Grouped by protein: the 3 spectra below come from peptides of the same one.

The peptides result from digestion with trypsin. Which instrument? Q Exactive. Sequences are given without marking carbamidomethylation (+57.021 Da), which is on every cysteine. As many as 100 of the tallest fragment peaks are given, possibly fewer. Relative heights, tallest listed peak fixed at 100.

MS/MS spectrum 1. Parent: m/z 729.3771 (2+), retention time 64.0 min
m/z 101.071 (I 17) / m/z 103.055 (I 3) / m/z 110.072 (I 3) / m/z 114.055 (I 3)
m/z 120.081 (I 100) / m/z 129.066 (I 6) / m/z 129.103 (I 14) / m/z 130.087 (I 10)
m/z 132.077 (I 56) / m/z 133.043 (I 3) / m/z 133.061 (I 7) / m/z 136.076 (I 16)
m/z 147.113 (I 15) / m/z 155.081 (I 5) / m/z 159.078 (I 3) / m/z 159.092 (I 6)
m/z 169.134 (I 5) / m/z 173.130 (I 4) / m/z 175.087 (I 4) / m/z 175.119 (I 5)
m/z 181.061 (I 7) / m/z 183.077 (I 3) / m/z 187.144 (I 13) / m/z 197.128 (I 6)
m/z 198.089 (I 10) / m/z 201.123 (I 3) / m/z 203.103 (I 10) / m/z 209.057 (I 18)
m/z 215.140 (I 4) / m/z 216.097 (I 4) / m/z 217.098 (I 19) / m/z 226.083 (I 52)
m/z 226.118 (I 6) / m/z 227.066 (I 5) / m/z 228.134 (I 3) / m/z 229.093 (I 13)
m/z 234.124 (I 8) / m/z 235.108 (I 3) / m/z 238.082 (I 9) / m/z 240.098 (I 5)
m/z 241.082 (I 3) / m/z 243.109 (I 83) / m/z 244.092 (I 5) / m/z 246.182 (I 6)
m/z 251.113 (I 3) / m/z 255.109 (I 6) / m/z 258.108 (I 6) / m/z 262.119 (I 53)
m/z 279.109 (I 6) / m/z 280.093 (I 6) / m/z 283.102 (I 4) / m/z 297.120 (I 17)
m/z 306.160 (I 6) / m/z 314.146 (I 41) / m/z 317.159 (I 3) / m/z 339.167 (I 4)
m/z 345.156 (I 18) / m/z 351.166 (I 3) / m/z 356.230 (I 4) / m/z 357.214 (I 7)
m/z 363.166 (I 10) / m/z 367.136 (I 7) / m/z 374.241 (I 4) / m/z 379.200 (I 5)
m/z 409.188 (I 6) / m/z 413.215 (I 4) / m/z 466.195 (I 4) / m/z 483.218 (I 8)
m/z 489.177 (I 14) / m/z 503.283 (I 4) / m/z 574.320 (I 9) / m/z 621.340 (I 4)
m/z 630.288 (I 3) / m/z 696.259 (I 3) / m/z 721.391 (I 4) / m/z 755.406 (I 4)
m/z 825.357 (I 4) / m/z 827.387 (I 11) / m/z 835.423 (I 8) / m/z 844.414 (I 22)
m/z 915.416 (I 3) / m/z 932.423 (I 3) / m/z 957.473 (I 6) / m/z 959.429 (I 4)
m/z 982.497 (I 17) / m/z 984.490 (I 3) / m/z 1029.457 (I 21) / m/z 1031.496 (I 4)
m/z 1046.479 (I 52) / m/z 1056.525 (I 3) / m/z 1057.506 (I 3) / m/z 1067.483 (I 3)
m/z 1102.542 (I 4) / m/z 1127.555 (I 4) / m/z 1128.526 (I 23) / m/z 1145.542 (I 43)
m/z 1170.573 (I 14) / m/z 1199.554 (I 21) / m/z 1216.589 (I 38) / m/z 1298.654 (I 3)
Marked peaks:
m/z 120.081: imm F
m/z 262.119: b2
m/z 345.156: b3-18
m/z 982.497: y8
m/z 101.071: imm Q
m/z 147.113: y1
m/z 129.103: y1-18
m/z 363.166: b3
m/z 130.087: y1-17
m/z 574.320: y5
m/z 234.124: a2
m/z 835.423: y7
m/z 357.214: y3-17
m/z 246.182: y2
m/z 409.188: internal FNF
m/z 374.241: y3
m/z 356.230: y3-18
m/z 503.283: y4
m/z 721.391: y6
m/z 1067.483: b9-17
Shortlist:
1) FNTIFNFAEQVK	very strong

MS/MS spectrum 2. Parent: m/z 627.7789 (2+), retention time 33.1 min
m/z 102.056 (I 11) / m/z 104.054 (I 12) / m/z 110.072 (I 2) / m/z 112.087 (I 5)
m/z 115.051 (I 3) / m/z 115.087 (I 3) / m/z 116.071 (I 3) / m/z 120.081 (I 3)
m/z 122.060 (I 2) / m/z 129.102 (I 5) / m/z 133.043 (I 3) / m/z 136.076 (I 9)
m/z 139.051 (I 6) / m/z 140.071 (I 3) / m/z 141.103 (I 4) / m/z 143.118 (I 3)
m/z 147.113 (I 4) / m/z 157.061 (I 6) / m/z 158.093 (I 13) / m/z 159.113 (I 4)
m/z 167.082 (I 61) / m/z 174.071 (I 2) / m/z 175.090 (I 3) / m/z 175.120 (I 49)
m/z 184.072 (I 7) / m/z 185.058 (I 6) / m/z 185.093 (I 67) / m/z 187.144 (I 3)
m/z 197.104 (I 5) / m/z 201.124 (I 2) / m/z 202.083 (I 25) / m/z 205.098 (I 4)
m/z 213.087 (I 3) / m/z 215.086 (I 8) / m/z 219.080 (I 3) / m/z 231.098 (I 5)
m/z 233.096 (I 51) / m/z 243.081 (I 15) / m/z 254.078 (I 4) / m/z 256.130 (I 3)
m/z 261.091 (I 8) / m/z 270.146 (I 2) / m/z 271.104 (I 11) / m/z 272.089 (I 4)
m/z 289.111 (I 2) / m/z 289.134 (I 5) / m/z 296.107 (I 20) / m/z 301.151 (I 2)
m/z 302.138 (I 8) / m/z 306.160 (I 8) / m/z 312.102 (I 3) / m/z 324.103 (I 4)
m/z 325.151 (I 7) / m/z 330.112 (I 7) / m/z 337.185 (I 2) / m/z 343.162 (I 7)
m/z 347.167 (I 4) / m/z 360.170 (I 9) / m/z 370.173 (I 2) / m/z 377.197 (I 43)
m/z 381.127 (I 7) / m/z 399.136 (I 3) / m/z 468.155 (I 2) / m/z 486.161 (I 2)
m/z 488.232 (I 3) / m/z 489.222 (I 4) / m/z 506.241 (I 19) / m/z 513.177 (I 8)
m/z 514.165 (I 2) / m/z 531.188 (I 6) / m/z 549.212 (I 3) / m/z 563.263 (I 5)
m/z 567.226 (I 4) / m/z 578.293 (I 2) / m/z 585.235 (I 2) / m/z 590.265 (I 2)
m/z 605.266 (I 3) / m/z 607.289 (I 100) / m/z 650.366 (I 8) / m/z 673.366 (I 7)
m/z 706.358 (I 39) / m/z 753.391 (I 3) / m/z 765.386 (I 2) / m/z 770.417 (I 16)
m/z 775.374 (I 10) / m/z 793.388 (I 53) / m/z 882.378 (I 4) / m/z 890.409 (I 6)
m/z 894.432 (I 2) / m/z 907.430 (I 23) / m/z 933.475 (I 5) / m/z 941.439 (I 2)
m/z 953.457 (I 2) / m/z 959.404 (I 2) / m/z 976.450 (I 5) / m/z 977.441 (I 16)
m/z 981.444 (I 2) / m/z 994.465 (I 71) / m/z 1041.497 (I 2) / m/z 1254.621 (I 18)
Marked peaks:
m/z 607.289: y5
m/z 994.465: y9
m/z 793.388: y7
m/z 233.096: a2
m/z 175.120: y1
m/z 377.197: y3
m/z 706.358: y6
m/z 202.083: internal SN
m/z 907.430: y8
m/z 506.241: y4
m/z 977.441: y9-17
m/z 243.081: b2-18
m/z 158.093: y1-17
m/z 104.054: imm M
m/z 102.056: a1
m/z 775.374: y7-18
m/z 360.170: y3-17
m/z 302.138: internal TEA
m/z 261.091: b2
m/z 306.160: y2
m/z 330.112: b3-18
m/z 184.072: internal SN-18
m/z 531.188: b5-18
m/z 890.409: y8-17
m/z 976.450: y9-18
m/z 231.098: internal TE
m/z 112.087: imm R-17
m/z 289.134: y2-17
m/z 213.087: internal TE-18
m/z 488.232: y4-18
m/z 219.080: internal MS
m/z 590.265: y5-17
m/z 301.151: internal NSV
m/z 201.124: internal VT
Shortlist:
1) EMSNSVTEAMR	very strong
Another precursor seems to contribute: GRFEDGYGVVR [z=2] - b5 605.266, y6 650.366, b8 882.378, y8 894.432, b9 981.444, y9 1041.497

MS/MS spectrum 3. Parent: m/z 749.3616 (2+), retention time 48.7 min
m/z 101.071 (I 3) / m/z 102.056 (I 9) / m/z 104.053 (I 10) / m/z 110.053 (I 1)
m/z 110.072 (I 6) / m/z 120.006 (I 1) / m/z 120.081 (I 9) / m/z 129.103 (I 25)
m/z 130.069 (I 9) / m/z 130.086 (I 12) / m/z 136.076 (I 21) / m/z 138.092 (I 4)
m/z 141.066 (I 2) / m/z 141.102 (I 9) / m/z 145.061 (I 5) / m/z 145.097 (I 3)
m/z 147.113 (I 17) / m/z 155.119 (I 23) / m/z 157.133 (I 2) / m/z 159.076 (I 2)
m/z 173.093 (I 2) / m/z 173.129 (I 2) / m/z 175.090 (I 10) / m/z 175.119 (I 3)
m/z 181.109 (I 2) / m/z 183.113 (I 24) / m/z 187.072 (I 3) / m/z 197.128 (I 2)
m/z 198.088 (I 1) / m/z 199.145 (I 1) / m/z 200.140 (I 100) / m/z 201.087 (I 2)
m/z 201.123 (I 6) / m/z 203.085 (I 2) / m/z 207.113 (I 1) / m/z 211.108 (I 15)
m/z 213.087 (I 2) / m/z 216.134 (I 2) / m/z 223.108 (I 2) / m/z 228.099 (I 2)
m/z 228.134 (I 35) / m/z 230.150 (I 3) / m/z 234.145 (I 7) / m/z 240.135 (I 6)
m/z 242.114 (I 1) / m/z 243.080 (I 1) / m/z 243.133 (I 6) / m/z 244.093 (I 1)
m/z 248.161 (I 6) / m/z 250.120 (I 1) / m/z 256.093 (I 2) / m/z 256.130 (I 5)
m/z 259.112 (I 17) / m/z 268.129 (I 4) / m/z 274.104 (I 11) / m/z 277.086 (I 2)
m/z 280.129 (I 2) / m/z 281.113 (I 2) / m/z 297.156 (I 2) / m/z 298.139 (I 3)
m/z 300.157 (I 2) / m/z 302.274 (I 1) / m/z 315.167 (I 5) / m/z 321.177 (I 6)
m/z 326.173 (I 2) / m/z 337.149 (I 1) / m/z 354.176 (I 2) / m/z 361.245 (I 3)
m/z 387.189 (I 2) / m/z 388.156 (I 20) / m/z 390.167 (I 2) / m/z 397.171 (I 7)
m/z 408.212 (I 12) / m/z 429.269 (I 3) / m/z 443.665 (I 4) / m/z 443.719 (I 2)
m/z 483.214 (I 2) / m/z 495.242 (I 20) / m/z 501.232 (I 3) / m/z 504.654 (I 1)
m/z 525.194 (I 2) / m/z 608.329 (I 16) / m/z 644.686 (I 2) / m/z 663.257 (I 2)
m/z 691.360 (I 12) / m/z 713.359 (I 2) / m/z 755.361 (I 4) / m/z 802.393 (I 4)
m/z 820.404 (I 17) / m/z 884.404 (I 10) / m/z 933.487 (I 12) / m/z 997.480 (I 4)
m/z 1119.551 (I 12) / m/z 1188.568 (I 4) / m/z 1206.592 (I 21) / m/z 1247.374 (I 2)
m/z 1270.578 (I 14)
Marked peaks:
m/z 200.140: a2
m/z 228.134: b2
m/z 129.103: y1-18
m/z 183.113: internal LS-18
m/z 1206.592: y12-64
m/z 495.242: y5
m/z 820.404: y8-64
m/z 147.113: y1
m/z 608.329: y6
m/z 211.108: b2-17
m/z 1270.578: y12
m/z 408.212: y4
m/z 933.487: y9-64
m/z 691.360: y7-64
m/z 130.086: y1-17
m/z 1119.551: y11-64
m/z 274.104: internal SGE
m/z 104.053: imm M
m/z 884.404: y8
m/z 102.056: imm E
m/z 234.145: y2
m/z 243.133: internal EI
m/z 321.177: y3
m/z 201.123: internal LS
m/z 145.061: internal SG
m/z 315.167: b3
m/z 997.480: y9
m/z 755.361: y7
m/z 501.232: b5
m/z 298.139: b3-17
m/z 187.072: internal GE
m/z 277.086: internal EM(+15.99)
m/z 173.129: internal LS-28
m/z 390.167: internal IEM(+15.99)
m/z 159.076: internal GE-28
m/z 216.134: y2-18
m/z 297.156: b3-18
m/z 387.189: internal LSGE
m/z 483.214: b5-18
m/z 354.176: b4-18
m/z 300.157: internal GEI
m/z 256.093: internal SGE-18
Shortlist:
1) NLSGEIEM(+15.99)LSSSSK	very strong

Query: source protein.
Methyl-accepting chemotaxis protein (HMPREF9195_00703, A0AA87TFD2, Treponema medium).

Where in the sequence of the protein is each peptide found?
NLSGEIEMLSSSSK (561-574), FNTIFNFAEQVK (580-591), EMSNSVTEAMR (592-602).

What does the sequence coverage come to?
5% of the protein: 37 of 697 residues.